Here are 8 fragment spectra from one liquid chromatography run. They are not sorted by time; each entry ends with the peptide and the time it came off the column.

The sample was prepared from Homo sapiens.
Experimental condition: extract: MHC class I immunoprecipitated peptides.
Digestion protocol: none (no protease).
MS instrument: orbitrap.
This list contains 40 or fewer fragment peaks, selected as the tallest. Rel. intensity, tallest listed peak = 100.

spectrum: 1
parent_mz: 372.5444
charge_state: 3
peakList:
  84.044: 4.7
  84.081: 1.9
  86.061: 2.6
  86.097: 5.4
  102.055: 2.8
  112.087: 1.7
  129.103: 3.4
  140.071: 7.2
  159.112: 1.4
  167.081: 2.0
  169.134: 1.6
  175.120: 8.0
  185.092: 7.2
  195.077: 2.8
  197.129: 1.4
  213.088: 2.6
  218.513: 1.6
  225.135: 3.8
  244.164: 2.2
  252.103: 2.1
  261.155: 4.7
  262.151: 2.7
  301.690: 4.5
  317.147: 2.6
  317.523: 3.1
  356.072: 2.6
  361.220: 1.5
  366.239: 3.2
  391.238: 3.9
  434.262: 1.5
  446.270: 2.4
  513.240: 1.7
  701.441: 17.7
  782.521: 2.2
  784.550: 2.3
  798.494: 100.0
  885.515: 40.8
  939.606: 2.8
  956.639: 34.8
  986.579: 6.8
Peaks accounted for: 175.120 y1, 262.151 y2, 446.270 y4, 301.690 y5^2, 701.441 y6, 798.494 y7, 885.515 y8, 986.579 y9, 391.238 y7-NH3^2, 434.262 y8-H2O^2, 213.088 b2-H2O, 102.055 a1, 167.081 internal SP-H2O, 169.134 internal PV-CO, 185.092 internal SP, 197.129 internal PV, 84.044 Imm-E-H2O, 86.097 Imm-L/I, 112.087 Imm-R-NH3
ID: ETSPVRAISR (0.99)
RT (min): 32.5

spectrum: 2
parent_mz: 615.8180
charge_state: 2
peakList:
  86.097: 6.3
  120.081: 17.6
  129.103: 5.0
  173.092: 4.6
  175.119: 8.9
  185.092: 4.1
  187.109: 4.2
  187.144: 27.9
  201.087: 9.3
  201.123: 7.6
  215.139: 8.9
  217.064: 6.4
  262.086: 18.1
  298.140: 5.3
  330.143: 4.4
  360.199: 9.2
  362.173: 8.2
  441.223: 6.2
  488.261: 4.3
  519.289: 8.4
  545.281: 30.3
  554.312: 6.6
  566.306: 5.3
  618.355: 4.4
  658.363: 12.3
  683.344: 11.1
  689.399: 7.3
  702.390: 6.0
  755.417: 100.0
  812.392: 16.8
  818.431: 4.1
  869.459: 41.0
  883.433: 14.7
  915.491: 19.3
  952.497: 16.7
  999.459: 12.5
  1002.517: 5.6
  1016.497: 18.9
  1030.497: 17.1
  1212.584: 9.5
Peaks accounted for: 175.119 y1, 360.199 y4, 488.261 y5, 545.281 y6, 658.363 y7, 755.417 y8, 869.459 y9, 1016.497 y10, 215.139 b2, 362.173 b3, 952.497 y10-CH4SO, 187.144 a2, 262.086 internal M[+15.9949]N, 86.097 Imm-L/I
ID: TIM[+15.9949]NPIGQGAGR (0.99)
Looks chimeric with: EAFAEELHER, 2+, precursor 615.79. Ions: 201.087 b2, 441.223 y3, 683.344 y5, 812.392 y6, 883.433 y7, 1030.497 y8
RT (min): 43.9

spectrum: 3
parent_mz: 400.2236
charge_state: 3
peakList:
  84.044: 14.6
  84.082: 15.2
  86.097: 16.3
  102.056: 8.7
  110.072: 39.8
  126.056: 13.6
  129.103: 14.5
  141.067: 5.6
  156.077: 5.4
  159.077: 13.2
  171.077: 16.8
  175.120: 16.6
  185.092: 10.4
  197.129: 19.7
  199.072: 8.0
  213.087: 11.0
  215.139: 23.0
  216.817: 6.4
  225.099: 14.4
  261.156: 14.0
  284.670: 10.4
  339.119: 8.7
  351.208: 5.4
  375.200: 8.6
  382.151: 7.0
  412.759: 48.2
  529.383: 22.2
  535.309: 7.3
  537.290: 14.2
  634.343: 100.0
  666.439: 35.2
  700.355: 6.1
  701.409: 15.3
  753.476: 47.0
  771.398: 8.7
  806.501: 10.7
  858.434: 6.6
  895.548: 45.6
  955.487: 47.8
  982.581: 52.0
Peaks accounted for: 175.120 y1, 529.383 y4, 666.439 y5, 753.476 y6, 412.759 y7^2, 895.548 y8, 982.581 y9, 535.309 y10^2, 806.501 y7-H2O, 199.072 b2-H2O, 102.056 a1, 141.067 internal SA-H2O, 159.077 internal SA, 225.099 internal SH, 84.044 Imm-E-H2O, 84.082 Imm-K-NH3, 86.097 Imm-L/I, 110.072 Imm-H
ID: ESSAASHKLLR (0.99)
RT (min): 21.6

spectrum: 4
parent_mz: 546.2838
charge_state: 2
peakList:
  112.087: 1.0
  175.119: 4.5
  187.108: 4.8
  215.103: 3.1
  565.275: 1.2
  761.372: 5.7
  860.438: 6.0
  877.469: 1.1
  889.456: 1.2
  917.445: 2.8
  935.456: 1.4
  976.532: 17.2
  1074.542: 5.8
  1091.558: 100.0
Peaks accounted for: 175.119 y1, 565.275 y4, 877.469 y7, 976.532 y8, 215.103 b2, 917.445 b8, 761.372 y6-NH3, 860.438 y7-NH3, 187.108 a2, 889.456 a8, 1091.558 parent, 112.087 Imm-R-NH3
ID: DVVGRFNER (0.99)
RT (min): 37.7

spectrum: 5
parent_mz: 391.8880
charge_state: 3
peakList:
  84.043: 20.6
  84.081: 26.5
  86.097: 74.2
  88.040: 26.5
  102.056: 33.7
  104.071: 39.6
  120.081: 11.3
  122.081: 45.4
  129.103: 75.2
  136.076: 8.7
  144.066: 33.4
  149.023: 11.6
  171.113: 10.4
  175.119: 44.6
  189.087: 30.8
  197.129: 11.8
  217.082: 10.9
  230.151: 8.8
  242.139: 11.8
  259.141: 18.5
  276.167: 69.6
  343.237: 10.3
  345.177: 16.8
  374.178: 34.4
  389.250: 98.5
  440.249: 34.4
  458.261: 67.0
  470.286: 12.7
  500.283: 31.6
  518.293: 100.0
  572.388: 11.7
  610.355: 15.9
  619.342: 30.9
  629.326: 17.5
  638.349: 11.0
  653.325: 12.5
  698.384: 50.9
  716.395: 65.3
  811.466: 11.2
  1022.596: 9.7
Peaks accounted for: 175.119 y1, 276.167 y2, 389.250 y3, 518.293 y4, 619.342 y5, 716.395 y6, 217.082 b2, 345.177 b3, 458.261 b4, 259.141 y2-NH3, 500.283 y4-H2O, 698.384 y6-H2O, 811.466 y7-H2O, 470.286 y8-H2O^2, 440.249 b4-H2O, 638.349 b6-H2O, 88.040 a1, 189.087 a2, 230.151 internal TK, 343.237 internal TKL, 84.081 Imm-K-NH3, 86.097 Imm-L/I, 102.056 Imm-E
ID: DTKLPTEITR (0.99)
RT (min): 46.2

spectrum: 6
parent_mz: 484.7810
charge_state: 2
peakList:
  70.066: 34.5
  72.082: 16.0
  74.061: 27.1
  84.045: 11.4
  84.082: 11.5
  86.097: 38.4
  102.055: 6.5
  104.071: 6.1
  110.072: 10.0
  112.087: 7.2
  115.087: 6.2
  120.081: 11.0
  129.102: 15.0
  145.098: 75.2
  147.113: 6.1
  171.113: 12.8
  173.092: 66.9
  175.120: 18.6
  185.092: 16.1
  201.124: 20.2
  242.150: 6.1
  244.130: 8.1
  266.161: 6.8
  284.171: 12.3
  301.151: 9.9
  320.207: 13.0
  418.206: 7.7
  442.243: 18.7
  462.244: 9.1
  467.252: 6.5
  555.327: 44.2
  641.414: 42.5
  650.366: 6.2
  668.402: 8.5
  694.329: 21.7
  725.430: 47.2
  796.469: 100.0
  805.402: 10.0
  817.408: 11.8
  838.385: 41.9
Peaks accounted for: 147.113 y1, 284.171 y2, 442.243 y4, 555.327 y5, 725.430 y7, 796.469 y8, 173.092 b2, 244.130 b3, 301.151 b4, 129.102 y1-H2O, 266.161 y2-H2O, 74.061 a1, 145.098 a2, 171.113 internal GI, 201.124 internal LS, 242.150 internal AGI, 84.082 Imm-K-NH3, 86.097 Imm-L/I, 110.072 Imm-H
ID: TAAGILSAHK (0.99)
RT (min): 33.7

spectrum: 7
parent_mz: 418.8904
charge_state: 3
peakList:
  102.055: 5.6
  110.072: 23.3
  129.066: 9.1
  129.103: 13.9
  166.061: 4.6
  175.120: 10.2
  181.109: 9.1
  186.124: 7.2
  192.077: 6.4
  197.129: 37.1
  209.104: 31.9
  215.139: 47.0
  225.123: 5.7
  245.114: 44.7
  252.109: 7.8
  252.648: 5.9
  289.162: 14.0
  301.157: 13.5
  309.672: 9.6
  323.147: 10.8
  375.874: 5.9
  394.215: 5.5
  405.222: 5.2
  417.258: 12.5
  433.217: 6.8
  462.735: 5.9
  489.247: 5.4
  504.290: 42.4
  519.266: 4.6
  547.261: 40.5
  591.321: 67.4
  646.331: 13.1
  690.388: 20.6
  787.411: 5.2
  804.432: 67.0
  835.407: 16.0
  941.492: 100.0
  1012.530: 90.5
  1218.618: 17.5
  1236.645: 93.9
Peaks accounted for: 175.120 y1, 289.162 y2, 417.258 y3, 504.290 y4, 252.648 y4^2, 591.321 y5, 690.388 y6, 804.432 y7, 941.492 y8, 1012.530 y9, 375.874 y10^3, 787.411 y7-NH3, 462.735 y8-NH3^2, 225.123 b2-H2O, 433.217 b4-H2O, 547.261 b5-H2O, 646.331 b6-H2O, 102.055 a1, 215.139 a2, 181.109 internal AH-CO, 209.104 internal AH, 252.109 internal HN, 323.147 internal AHN, 110.072 Imm-H
ID: EIAHNVSSKNR (0.99)
RT (min): 14.5

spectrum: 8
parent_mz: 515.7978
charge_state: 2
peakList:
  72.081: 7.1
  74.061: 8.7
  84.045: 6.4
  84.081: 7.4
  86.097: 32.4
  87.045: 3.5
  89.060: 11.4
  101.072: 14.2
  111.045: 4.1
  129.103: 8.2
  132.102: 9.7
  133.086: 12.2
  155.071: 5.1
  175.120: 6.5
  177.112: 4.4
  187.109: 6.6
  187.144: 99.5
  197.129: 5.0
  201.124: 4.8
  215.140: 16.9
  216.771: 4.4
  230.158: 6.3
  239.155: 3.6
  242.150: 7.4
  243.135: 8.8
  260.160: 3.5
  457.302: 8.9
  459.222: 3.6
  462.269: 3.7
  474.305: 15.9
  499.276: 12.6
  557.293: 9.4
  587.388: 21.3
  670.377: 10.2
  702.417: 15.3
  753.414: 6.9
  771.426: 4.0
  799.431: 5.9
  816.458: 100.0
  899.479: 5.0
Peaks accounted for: 175.120 y1, 474.305 y4, 587.388 y5, 702.417 y6, 816.458 y7, 215.140 b2, 557.293 b5, 799.431 y7-NH3, 197.129 b2-H2O, 74.061 a1, 187.144 a2, 187.109 internal SV, 201.124 internal IS, 72.081 Imm-V, 86.097 Imm-L/I
ID: TINDISVLR (0.99)
RT (min): 60.9